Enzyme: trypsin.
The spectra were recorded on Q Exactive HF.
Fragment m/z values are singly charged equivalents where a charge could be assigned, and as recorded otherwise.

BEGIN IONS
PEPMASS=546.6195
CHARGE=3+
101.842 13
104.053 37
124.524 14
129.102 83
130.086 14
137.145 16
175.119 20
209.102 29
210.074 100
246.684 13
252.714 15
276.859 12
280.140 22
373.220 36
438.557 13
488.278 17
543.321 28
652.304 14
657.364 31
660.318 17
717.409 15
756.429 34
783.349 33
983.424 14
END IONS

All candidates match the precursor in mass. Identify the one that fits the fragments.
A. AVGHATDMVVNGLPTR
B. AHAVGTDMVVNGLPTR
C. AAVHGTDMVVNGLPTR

AHAVGTDMVVNGLPTR, labeled B.

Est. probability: 99%
Ions assigned: y1+ (175.12); y3+ (373.22); y5+ (543.32); y6+ (657.36); y7+ (756.43); b2+ (209.10); b3+ (280.14); b7+ (652.30); b8+ (783.35); imm M (104.05)